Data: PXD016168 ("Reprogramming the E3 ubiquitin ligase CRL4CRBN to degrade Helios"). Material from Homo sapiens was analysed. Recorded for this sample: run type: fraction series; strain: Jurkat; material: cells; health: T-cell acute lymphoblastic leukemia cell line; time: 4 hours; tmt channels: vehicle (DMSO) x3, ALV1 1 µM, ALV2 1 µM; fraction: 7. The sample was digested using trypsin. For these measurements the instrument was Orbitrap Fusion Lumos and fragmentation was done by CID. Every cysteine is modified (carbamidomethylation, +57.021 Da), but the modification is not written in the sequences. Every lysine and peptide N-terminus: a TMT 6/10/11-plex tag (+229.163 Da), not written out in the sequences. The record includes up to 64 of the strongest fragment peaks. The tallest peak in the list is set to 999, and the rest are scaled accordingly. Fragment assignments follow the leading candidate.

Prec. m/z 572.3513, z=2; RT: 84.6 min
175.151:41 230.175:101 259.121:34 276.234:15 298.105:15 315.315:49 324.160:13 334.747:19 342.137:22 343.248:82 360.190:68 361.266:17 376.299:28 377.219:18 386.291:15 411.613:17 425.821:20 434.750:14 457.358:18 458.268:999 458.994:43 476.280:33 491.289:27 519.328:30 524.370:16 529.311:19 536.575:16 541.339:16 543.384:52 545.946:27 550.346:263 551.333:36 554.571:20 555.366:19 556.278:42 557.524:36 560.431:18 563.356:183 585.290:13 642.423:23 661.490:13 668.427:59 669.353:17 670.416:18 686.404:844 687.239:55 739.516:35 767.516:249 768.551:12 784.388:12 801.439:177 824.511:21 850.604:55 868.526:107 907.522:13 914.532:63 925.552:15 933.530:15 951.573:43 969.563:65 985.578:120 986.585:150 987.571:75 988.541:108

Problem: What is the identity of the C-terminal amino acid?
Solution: It is arginine (R).

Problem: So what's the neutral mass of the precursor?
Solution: 1142.688 Da; that is (m/z − 1.00728) times 2.

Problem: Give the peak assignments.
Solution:
- 343.248: b1
- 360.190: y3-NH3
- 377.219: y3
- 458.268: b2
- 476.280: y4
- 543.384: a3
- 563.356: prec-H2O²⁺
- 668.427: b4
- 686.404: y6
- 767.516: b5
- 784.388: y7-NH3
- 801.439: y7
- 868.526: b6
- 951.573: b7-H2O
- 969.563: b7

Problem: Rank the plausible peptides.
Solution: {"LDLPVTTR": 0.98}